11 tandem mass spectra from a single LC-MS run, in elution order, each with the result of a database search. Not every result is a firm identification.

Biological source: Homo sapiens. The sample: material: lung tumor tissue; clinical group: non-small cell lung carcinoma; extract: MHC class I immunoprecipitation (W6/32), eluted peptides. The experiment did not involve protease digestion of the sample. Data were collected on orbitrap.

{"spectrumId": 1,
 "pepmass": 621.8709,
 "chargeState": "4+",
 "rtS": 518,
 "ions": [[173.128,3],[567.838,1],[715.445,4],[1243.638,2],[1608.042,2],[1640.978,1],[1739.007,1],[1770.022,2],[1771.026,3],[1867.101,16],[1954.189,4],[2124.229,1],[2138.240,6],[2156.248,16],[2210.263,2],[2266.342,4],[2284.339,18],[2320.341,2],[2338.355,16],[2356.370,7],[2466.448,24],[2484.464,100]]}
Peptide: SLKSDKKRKLEAKQEPKQSKK
Posterior probability: 90%
PTMs: none
Backbone bonds with an ion: 7 of 20
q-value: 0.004
Residues the ladder does not order: S1-L2, S4-D5, K6-Q14, P16-S19
Fragment matches:
715.45  y6
1954.19  y16
2156.25  y18
2284.34  y19
1640.98  b14
1770.02  b15
2210.26  b19
2338.36  b20
2138.24  y18-H2O
2266.34  y19-H2O
2320.34  b20-H2O
173.13  a2
2484.46  precursor
1771.03  b15 M+1

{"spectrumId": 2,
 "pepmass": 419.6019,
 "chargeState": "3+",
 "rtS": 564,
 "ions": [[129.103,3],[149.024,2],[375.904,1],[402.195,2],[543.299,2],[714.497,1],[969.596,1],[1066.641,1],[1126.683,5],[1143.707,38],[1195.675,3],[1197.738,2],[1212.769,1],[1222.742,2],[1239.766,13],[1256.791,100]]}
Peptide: RRTEVAKKRL
Posterior probability: 60%
Fragment matches:
714.50  y6
543.30  b4
969.60  b8
1256.79  precursor

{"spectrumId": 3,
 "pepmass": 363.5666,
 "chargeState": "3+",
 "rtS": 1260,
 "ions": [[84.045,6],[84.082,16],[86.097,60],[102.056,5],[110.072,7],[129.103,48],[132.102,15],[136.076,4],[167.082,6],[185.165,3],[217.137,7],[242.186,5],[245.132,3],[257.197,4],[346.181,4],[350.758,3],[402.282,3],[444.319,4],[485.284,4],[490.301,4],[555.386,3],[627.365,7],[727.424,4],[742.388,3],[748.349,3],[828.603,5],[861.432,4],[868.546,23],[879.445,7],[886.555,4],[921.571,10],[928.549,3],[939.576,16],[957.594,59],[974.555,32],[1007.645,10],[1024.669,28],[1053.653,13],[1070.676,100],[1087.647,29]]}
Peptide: EMKKKLKAL
Posterior probability: 99%
PTMs: none
Backbone bonds with an ion: 5 of 8
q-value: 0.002
Residues the ladder does not order: E1-M2, L6-K7
Fragment matches:
132.10  y1
444.32  y4
350.76  y6++
828.60  y7
886.56  b7
957.59  b8
555.39  y5-NH3
627.37  b5-H2O
868.55  b7-H2O
939.58  b8-H2O
102.06  a1
84.05  Imm-E-H2O
84.08  Imm-K-NH3
86.10  Imm-L/I

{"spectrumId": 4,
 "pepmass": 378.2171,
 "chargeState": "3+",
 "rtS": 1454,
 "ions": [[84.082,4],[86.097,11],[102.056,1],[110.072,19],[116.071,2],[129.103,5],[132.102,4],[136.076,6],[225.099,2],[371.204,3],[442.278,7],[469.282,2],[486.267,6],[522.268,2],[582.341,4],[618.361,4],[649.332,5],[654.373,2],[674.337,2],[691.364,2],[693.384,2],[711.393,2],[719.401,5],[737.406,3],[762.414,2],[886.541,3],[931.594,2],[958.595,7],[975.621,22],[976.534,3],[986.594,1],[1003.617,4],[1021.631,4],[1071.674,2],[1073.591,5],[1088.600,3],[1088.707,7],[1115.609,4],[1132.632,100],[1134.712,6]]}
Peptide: RRYTNPIGR
Posterior probability: 90%
PTMs: none
Backbone bonds with an ion: 2 of 8
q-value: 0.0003
Residues the ladder does not order: R2-N5, P6-R9
Fragment matches:
442.28  y4
976.53  y8
691.36  b5
674.34  b5-NH3
1132.63  precursor
86.10  Imm-L/I
136.08  Imm-Y

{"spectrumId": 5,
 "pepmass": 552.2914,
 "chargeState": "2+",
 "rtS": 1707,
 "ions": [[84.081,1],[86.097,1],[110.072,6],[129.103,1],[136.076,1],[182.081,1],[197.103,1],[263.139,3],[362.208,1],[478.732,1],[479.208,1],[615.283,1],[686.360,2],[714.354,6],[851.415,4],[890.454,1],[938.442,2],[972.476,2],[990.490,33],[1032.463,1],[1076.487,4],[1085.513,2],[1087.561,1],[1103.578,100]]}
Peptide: GRMNQGTARL
Posterior probability: 60%
Fragment matches:
890.45  y8
972.48  b9
197.10  b2-NH3
1103.58  precursor
86.10  Imm-L/I

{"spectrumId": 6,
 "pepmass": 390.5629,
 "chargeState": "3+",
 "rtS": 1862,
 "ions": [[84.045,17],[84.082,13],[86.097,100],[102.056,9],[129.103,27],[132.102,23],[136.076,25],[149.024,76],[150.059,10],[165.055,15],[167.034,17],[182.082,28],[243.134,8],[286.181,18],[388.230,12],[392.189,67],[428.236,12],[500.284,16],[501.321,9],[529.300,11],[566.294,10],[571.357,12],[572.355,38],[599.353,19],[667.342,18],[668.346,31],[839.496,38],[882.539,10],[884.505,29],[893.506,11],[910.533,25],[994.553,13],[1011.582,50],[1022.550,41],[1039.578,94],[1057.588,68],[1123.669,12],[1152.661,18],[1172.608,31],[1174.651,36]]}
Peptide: RRDSLQKPGL
Posterior probability: 90%
PTMs: none
Backbone bonds with an ion: 3 of 9
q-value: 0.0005
Residues the ladder does not order: R1-D3, S4-K7, P8-G9
Fragment matches:
132.10  y1
286.18  y3
428.24  b3
884.51  b7
84.05  Imm-Q-NH3
84.08  Imm-K-NH3
86.10  Imm-L/I

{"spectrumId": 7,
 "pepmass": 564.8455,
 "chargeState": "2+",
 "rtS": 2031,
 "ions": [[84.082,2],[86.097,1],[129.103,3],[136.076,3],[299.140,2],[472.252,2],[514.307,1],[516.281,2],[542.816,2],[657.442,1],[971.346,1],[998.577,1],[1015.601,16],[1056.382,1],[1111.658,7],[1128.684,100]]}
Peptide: LRSDIQKRL
Posterior probability: 90%
PTMs: none
Backbone bonds with an ion: 2 of 8
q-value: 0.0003
Residues the ladder does not order: R2-D4, I5-L9
Fragment matches:
657.44  y5
1015.60  y8
472.25  b4
998.58  y8-NH3
1128.68  precursor
84.08  Imm-K-NH3
86.10  Imm-L/I

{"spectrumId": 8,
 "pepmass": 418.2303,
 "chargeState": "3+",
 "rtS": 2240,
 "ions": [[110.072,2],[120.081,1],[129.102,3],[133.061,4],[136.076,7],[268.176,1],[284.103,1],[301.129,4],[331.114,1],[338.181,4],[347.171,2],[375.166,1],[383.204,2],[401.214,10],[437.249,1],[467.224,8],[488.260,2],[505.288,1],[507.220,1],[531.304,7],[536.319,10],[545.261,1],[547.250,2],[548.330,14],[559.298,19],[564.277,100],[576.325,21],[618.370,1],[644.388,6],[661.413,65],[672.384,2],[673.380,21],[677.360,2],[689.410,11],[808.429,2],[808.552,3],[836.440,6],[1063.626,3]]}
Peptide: KRYGALPERY
Posterior probability: 99%
PTMs: none
Backbone bonds with an ion: 5 of 9
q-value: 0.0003
Residues the ladder does not order: K1-G4, R9-Y10
Fragment matches:
338.18  y2
467.22  y3
564.28  y4
677.36  y5
505.29  b4
576.33  b5
689.41  b6
547.25  y4-NH3
268.18  b2-NH3
488.26  b4-NH3
559.30  b5-NH3
672.38  b6-NH3
548.33  a5
661.41  a6
383.20  int. PER
136.08  Imm-Y

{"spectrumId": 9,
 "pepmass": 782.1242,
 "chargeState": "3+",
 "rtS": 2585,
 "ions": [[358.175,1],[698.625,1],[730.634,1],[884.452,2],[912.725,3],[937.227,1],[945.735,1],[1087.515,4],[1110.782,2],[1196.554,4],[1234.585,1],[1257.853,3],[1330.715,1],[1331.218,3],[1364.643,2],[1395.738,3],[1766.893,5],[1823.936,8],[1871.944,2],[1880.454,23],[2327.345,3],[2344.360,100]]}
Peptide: KKKKKKNVKFPDEDEILEK
Posterior probability: 60%
Fragment matches:
1087.52  y9
1234.59  y10
1110.78  b9
1257.85  b10
2344.36  precursor

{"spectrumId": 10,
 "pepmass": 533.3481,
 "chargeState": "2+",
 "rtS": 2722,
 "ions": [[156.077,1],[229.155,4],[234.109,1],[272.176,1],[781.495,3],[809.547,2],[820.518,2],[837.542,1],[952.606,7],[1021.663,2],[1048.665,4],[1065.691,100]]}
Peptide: KRPRVTVPL
Posterior probability: 90%
PTMs: none
Backbone bonds with an ion: 2 of 8
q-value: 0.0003
Residues the ladder does not order: K1-R2, P3-V7, P8-L9
Fragment matches:
229.16  y2
781.50  y7
837.54  b7
820.52  b7-NH3
809.55  a7
1065.69  precursor

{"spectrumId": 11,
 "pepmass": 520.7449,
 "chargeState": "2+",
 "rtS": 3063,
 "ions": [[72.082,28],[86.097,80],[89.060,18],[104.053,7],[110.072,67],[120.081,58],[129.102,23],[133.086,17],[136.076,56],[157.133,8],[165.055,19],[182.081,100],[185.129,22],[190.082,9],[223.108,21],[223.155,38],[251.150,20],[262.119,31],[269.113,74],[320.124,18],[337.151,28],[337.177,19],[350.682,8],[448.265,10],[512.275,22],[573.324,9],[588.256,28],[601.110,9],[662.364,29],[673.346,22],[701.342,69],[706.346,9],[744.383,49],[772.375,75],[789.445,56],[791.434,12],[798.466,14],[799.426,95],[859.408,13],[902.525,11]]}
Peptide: GRMENLASY
Posterior probability: 99%
PTMs: none
Backbone bonds with an ion: 4 of 8
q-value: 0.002
Residues the ladder does not order: G1-N5
Fragment matches:
182.08  y1
269.11  y2
588.26  b5
701.34  b6
772.38  b7
859.41  b8
673.35  a6
744.38  a7
86.10  Imm-L/I
104.05  Imm-M
136.08  Imm-Y